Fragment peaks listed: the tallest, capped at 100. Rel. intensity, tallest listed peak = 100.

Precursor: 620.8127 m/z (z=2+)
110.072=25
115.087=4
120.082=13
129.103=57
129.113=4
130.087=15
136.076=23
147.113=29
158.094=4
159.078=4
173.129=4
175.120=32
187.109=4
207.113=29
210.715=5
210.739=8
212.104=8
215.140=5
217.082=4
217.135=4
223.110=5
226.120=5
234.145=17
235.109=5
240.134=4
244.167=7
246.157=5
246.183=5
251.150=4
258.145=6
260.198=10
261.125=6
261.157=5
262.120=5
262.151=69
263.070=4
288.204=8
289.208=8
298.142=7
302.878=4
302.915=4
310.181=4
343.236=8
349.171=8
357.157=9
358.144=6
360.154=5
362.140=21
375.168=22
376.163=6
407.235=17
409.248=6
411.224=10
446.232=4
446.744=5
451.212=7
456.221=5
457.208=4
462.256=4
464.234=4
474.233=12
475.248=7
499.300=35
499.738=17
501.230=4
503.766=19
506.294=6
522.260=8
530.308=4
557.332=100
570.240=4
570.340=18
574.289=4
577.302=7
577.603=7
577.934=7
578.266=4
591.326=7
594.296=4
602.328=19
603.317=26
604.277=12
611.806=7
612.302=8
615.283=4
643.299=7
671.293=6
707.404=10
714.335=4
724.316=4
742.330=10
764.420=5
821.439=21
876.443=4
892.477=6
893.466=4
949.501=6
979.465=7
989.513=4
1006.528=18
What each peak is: 175.120 = y1 +R; 246.157 = y2 +A; 499.300 = y5 +PGV; 570.340 = y6 +A; 707.404 = y7 +H; 764.420 = y8 +G; 821.439 = y9 +G; 411.224 = y9++; 892.477 = y10 +A; 446.744 = y10++; 949.501 = y11 +G; 475.248 = y11++; 1006.528 = y12 +G; 503.766 = y12++; 577.302 = y13++ +F; 235.109 = b2 +SF; 671.293 = b8; 742.330 = b9 +A; 158.094 = y1-NH3; 724.316 = b9-H2O; 207.113 = a2; 643.299 = a8; 714.335 = a9; 611.806 = p-H2O++; 612.302 = p-NH3++; 226.120 = int APG; 262.120 = int FGG; 110.072 = imm(H); 120.082 = imm(F); 129.113 = imm(R)
Best match: SFGGAGGHAPGVAR 99%
Mods: none | Molecular formula: C53H81N19O16 | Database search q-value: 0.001 | Source protein: Heterogeneous nuclear ribonucleoprotein M (HNRNPM, P52272) | Protein positions: 637-650 | Precursor neutral mass: 1239.611 Da | Peptide ends: one end was not made by the enzyme | Order not fixed by the main ion series: P10-V12

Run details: organism=Homo sapiens. The digesting enzyme was trypsin. Mass spectrometer: Orbitrap Fusion Lumos. Fragmentation method: HCD.